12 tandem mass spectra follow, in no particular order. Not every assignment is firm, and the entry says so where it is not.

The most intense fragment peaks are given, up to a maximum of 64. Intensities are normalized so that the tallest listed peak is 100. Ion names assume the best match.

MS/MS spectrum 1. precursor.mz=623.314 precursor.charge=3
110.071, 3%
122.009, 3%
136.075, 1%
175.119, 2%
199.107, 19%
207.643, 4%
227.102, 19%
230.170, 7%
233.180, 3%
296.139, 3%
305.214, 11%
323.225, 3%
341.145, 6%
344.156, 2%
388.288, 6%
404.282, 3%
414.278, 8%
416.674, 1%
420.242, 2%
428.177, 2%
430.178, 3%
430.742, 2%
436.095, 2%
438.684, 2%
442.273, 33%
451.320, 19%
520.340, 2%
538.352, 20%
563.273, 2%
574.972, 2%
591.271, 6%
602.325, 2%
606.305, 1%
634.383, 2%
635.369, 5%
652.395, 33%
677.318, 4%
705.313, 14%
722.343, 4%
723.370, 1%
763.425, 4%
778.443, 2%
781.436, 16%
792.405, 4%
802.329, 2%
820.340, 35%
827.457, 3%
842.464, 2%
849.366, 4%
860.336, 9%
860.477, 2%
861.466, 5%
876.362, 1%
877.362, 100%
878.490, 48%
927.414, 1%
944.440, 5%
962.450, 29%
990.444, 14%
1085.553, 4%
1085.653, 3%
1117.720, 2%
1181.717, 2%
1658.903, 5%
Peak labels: y1 451.320, y2 538.352, y3 652.395, y4 781.436, y5 878.490, b1 442.273, b2 591.271, b2++ 296.139, b3 705.313, b4 820.340, b5 877.362, b6 990.444, y2-H2O 520.340, y3-H2O 634.383, y3-NH3 635.369, y4-H2O 763.425, y5-H2O 860.477, y5-NH3 861.466, y5-H2O++ 430.742, b3-H2O++ 344.156, b4-H2O 802.329, b5-NH3 860.336, b5-H2O++ 430.178, a1 414.278, a2 563.273, a3 677.318, a5 849.366, a6 962.450, int. PE-CO 199.107, int. PE 227.102, int. PEN 341.145, int. PENS 428.177, int. C[+45.9877]NN[+0.9840]G 436.095, immonium H 110.071, intact tag 305.214
Rank 1: [+304.2071]-HC[+45.9877]NN[+0.9840]GIPENSK[+304.2071]
How sure: 90%

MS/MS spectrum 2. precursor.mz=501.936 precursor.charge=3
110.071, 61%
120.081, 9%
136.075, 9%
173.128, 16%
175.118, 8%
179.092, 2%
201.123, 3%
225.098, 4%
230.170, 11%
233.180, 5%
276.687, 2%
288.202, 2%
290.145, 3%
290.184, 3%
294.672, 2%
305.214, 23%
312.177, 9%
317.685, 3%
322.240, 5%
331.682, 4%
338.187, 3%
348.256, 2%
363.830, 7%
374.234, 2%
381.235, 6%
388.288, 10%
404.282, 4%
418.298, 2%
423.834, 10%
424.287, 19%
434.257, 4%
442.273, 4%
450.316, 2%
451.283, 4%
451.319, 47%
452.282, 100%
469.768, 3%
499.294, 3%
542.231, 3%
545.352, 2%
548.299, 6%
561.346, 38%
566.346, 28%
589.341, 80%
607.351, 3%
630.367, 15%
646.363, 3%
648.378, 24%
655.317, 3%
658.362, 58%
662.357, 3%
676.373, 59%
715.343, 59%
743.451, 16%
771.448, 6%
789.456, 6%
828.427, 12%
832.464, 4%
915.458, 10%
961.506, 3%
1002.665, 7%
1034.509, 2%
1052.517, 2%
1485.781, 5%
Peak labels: y1 451.319, y2 566.346, y3 715.343, y4 828.427, y5 915.458, y6 1052.517, b1 452.282, b2 589.341, b3 676.373, b4 789.456, y6-H2O 1034.509, b3-H2O 658.362, b4-H2O 771.448, a1 424.287, a2 561.346, a3 648.378, int. SL-CO 173.128, int. SL 201.123, int. HS 225.098, immonium H 110.071, immonium F 120.081, intact tag 305.214
Rank 1: [+304.2071]-FHSLC[+45.9877]DK[+304.2071]
How sure: 90%

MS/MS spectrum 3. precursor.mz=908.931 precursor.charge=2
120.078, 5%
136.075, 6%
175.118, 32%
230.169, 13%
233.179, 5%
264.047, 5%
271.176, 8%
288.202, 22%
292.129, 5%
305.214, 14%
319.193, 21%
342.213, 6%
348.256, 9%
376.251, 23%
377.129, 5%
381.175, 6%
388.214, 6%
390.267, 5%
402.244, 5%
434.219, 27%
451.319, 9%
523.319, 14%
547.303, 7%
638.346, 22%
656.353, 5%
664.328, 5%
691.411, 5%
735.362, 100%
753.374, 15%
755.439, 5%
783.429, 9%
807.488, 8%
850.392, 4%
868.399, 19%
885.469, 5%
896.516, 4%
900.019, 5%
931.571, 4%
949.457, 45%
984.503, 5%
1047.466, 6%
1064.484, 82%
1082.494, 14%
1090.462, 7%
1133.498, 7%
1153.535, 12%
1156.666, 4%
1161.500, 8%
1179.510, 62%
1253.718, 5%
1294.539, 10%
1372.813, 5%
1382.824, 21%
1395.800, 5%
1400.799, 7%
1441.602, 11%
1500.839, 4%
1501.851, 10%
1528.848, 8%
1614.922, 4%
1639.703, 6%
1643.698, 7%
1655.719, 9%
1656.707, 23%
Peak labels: y1 175.118, y2 288.202, y3 402.244, y5 664.328, y6 735.362, y7 850.392, y8 949.457, y9 1064.484, y10 1179.510, y11 1294.539, y12 1441.602, b1 376.251, b2 523.319, b3 638.346, b4 753.374, b5 868.399, b7 1082.494, b8 1153.535, y2-NH3 271.176, y9-NH3 1047.466, y10-H2O 1161.500, a1 348.256, int. C[+45.9877]N 264.047, int. LC[+45.9877]N 377.129, immonium F 120.078, intact tag 305.214
Rank 1: [+304.2071]-AFDN[+0.9840]DVDALC[+45.9877]NLR
How sure: 90%

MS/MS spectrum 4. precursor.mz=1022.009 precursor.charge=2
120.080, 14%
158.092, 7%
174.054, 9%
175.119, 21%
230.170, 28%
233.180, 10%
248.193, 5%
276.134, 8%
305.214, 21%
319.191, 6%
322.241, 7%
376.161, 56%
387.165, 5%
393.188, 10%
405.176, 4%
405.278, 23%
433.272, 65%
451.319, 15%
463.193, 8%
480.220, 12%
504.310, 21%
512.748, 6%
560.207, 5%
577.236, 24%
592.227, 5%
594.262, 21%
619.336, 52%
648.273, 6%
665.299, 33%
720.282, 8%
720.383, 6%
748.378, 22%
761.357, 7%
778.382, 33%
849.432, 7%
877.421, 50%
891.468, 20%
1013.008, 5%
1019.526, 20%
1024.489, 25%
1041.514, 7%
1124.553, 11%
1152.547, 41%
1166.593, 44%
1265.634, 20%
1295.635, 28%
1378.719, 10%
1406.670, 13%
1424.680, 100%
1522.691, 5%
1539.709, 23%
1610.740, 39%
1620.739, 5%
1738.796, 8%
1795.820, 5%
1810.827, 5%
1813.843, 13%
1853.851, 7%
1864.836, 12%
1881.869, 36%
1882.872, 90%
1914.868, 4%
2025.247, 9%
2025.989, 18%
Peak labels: y1 175.119, y2 393.188, y3 480.220, y4 594.262, y5 665.299, y6 778.382, y7 891.468, y8 1019.526, y9 1166.593, y10 1295.635, y11 1424.680, y12 1539.709, y13 1610.740, b1 433.272, b2 504.310, b3 619.336, b4 748.378, b5 877.421, b6 1024.489, b7 1152.547, b8 1265.634, b9 1378.719, y1-NH3 158.092, y2-NH3 376.161, y3-NH3 463.193, y4-NH3 577.236, y5-NH3 648.273, y6-NH3 761.357, y11-H2O 1406.670, y12-NH3 1522.691, a1 405.278, a4 720.383, a5 849.432, a7 1124.553, precursor-H2O++ 1013.008, int. FQ 276.134, int. EFQ-H2O 387.165, int. EFQ 405.176, immonium F 120.080, intact tag 305.214
Rank 1: [+304.2071]-QADEEFQILANSW[+31.9898]R
How sure: 90%

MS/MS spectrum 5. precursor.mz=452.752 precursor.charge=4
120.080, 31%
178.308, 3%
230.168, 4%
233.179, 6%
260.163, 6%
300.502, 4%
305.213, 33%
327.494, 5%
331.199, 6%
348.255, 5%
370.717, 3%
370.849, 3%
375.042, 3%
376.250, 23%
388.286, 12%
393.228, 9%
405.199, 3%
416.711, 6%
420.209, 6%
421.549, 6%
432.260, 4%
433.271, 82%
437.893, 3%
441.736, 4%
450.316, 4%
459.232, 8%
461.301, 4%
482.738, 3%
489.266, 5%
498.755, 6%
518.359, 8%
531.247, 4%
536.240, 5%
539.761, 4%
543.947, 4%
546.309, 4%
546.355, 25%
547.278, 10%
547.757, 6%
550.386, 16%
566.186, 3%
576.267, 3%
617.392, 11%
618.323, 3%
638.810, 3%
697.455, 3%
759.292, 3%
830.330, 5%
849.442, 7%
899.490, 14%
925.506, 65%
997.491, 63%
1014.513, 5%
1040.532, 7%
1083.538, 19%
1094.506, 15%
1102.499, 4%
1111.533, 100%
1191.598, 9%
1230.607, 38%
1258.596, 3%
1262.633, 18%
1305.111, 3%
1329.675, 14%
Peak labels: y2 550.386, y3 697.455, y5++ 482.738, y6++ 539.761, y7 1191.598, y8 1262.633, b1 376.250, b2 433.271, b3 546.355, b4 617.392, b7 997.491, b8 1111.533, b9 1258.596, y6-NH3++ 531.247, b8-NH3 1094.506, a1 348.255, a3 518.359, a8 1083.538, a9 1230.607, immonium F 120.080, intact tag 305.213
Rank 1: [+304.2071]-AGIALNDNFVK[+304.2071] plus a calcium ion in place of two protons (+37.947 Da), site not determined
How sure: 90%

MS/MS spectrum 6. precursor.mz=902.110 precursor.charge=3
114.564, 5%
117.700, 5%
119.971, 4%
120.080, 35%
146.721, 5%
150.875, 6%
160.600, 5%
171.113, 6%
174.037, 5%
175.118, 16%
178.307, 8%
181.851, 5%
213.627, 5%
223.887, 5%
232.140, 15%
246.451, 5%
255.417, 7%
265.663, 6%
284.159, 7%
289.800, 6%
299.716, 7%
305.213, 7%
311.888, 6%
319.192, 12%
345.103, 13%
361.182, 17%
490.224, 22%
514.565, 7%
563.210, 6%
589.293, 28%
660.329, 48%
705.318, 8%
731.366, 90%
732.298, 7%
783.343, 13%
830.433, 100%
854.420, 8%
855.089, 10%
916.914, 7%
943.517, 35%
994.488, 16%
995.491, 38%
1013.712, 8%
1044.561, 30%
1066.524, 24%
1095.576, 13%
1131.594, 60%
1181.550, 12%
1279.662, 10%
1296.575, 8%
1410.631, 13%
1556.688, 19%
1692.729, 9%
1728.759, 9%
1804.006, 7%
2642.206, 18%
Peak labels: y1 175.118, y2 232.140, y3 361.182, y4 490.224, y5 589.293, y6 660.329, y7 731.366, y8 830.433, y9 943.517, int. VA 171.113, immonium F 120.080, intact tag 305.213
Rank 1: [+304.2071]-SAAEM[+15.9949]VLSDDN[+0.9840]FASIVAAVEEGR picked at isotope +2
How sure: 90%

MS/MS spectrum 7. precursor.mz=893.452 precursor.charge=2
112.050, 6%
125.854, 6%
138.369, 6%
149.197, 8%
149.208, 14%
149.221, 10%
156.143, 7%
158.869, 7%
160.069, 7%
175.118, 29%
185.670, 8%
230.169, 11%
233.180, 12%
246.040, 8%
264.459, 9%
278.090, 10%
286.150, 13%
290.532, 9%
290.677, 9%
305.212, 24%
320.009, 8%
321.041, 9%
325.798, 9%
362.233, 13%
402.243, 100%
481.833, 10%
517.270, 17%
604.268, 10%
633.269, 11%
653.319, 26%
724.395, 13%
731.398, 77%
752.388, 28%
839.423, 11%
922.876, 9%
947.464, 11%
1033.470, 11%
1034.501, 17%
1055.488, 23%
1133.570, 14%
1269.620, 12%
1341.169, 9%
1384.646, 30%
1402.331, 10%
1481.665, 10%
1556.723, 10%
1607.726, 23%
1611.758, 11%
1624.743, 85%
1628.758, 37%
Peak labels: y1 175.118, y3 402.243, y4 517.270, y6 731.398, y8 947.464, y9 1034.501, y10 1133.570, b1 362.233, b3 653.319, b4 752.388, b5 839.423, b7 1055.488, b9 1269.620, b10 1384.646, b12 1611.758, y2-NH3 286.150, a4 724.395, intact tag 305.212
Rank 1: [+304.2071]-GM[+31.9898]QVSTDTLDVQR
How sure: 90%

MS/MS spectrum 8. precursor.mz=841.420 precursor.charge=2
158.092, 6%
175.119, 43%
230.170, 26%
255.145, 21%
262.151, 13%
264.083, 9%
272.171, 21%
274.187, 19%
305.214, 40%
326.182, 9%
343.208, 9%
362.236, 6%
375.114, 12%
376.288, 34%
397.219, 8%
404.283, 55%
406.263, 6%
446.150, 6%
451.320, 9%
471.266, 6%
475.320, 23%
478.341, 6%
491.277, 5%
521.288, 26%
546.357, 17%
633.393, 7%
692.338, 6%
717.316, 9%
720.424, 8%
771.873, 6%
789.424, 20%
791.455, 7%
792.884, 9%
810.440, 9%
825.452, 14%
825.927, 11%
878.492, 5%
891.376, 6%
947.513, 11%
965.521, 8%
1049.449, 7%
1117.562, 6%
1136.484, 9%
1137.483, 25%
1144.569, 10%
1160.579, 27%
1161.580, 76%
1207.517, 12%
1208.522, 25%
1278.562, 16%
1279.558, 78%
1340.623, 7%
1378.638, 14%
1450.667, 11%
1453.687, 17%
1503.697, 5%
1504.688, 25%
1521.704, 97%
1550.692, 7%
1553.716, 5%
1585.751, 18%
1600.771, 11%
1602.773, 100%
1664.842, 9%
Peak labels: y1 175.119, y2 272.171, y3 343.208, y4 471.266, y6 717.316, y8 891.376, y10 1049.449, y11 1136.484, y12 1207.517, y13 1278.562, b1 404.283, b2 475.320, b3 546.357, b4 633.393, b5 720.424, b6 791.455, b7 878.492, b8 965.521, y1-NH3 158.092, y2-NH3 255.145, y3-NH3 326.182, b8-H2O 947.513, a1 376.288, int. PC[+45.9877]Q 375.114, int. PC[+45.9877]QA 446.150, intact tag 305.214
Rank 1: [+304.2071]-VAASSASSPC[+45.9877]QAPR
How sure: 90%

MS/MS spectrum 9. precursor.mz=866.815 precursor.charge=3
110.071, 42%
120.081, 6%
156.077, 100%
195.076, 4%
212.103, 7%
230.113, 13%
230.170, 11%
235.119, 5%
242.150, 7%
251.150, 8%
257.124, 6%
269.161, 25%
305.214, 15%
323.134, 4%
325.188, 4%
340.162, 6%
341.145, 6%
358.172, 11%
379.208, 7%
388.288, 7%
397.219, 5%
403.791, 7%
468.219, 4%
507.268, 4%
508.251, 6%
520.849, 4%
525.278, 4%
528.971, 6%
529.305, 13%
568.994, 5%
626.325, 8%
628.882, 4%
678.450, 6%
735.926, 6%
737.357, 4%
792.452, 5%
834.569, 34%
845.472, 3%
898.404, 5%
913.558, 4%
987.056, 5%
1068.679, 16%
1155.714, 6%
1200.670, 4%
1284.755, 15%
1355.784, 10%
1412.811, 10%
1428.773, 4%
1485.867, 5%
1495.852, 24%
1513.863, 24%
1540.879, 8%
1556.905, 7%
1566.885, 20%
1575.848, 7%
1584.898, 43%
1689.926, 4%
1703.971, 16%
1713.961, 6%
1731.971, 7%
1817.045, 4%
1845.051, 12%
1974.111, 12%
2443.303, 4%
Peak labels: y1 156.077, y2 269.161, y3 397.219, y4 525.278, y5 626.325, b2 834.569, b4 1068.679, b5 1155.714, b6 1284.755, b7 1355.784, b8 1412.811, b9 1513.863, b10 1584.898, b11 1731.971, b12 1845.051, b13++ 987.056, y2-H2O 251.150, y3-H2O 379.208, y4-H2O 507.268, y4-NH3 508.251, y6-NH3 737.357, b9-H2O 1495.852, b10-H2O 1566.885, b11-H2O 1713.961, a9 1485.867, a10 1556.905, a11 1703.971, a12 1817.045, int. QT-H2O 212.103, int. QT 230.113, int. PH 235.119, int. IQ 242.150, int. QQ 257.124, int. QTQ-H2O 340.162, int. QTQ 358.172, immonium H 110.071, immonium F 120.081, intact tag 305.214
Rank 1: [+304.2071]-PK[+304.2071]PHSEAGTAFIQTQQLH
How sure: 99%
Specificity: one end was not made by the enzyme

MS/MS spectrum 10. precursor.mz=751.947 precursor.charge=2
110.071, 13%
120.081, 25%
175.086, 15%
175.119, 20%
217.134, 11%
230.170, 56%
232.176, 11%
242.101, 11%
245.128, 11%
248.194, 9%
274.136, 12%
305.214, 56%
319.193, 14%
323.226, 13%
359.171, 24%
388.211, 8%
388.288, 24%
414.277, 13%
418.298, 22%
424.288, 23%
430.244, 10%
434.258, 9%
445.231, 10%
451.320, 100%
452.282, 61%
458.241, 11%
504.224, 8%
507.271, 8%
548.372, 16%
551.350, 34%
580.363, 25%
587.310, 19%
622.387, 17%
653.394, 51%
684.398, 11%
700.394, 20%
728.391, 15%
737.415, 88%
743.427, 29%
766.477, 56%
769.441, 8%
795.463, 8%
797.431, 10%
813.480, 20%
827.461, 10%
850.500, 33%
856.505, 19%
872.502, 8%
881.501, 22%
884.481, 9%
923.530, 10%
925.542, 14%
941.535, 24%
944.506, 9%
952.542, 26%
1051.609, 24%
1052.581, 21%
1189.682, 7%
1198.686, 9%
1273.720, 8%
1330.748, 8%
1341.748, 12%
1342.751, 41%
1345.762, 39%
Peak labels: y1 451.320, y2 653.394, y3 766.477, y4 881.501, y5 952.542, y6 1051.609, b1 452.282, b2 551.350, b3 622.387, b4 737.415, b5 850.500, b6 1052.581, a1 424.288, precursor-NH3++ 743.427, immonium F 120.081, intact tag 305.214
Rank 1: [+304.2071]-FVADLW[+15.9949]K[+304.2071]
How sure: 90%

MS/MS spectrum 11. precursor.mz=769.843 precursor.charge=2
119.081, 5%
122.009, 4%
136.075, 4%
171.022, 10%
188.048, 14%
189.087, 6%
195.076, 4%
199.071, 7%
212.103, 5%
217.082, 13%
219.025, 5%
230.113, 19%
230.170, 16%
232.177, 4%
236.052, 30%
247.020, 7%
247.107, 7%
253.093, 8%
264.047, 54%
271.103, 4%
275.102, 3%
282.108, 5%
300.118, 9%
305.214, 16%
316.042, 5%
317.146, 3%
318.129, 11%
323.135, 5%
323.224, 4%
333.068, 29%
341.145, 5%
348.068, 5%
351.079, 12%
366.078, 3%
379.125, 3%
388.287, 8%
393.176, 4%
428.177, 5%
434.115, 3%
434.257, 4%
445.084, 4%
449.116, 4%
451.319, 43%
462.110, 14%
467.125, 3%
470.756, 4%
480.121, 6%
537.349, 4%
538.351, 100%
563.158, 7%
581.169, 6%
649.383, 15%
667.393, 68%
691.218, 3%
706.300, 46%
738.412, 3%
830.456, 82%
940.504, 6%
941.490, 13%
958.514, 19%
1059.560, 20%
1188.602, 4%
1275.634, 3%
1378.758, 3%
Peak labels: y1 451.319, y2 538.351, y3 667.393, y4 830.456, y5 958.514, y6 1059.560, y7 1188.602, y8 1275.634, b2 264.047, b3 351.079, b4 480.121, b5 581.169, y3-H2O 649.383, y5-H2O 940.504, y5-NH3 941.490, y5-H2O++ 470.756, b2-NH3 247.020, b3-H2O 333.068, b4-H2O 462.110, b5-H2O 563.158, b6-H2O 691.218, a2 236.052, int. SE-CO 189.087, int. SE-H2O 199.071, int. TQ-H2O 212.103, int. SE 217.082, int. TQ 230.113, int. SET-H2O 300.118, int. SET 318.129, int. C[+45.9877]SE-H2O 348.068, int. C[+45.9877]SE 366.078, int. TQY 393.176, int. C[+45.9877]SET 467.125, immonium Y 136.075, intact tag 305.214
Rank 1: NC[+45.9877]SETQYESK[+304.2071]
How sure: 90%

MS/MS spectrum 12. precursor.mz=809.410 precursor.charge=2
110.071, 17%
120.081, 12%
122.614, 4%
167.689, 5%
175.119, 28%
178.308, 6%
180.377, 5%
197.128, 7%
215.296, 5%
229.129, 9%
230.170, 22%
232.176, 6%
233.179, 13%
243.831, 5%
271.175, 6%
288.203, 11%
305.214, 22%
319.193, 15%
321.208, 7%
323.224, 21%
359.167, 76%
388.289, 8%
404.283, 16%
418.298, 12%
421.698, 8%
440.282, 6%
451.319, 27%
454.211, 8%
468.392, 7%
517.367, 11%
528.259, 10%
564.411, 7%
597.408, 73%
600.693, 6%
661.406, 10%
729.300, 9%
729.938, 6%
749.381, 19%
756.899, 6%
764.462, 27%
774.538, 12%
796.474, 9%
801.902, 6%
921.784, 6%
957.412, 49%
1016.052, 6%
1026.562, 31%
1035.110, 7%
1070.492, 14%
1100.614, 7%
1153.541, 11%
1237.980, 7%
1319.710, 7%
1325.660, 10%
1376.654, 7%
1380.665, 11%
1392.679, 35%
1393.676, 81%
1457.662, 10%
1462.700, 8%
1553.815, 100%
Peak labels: y1 175.119, y2 288.203, y5 661.406, b1 454.211, b3 729.300, b5 957.412, b6 1070.492, y2-NH3 271.175, y5-CH4SO 597.408, y9-CH4SO 1100.614, intact tag 305.214
Rank 1: [+304.2071]-C[+45.9877]GW[+31.9898]LDLM[+15.9949]ILR
How sure: 40%

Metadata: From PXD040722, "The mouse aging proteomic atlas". Organism: Mus musculus. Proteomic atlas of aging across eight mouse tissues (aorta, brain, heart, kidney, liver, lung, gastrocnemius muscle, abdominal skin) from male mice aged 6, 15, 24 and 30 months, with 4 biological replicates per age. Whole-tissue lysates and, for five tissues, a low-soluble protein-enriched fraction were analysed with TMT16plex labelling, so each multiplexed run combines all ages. The enzyme used for digestion was trypsin. Data were collected on Orbitrap Fusion Lumos.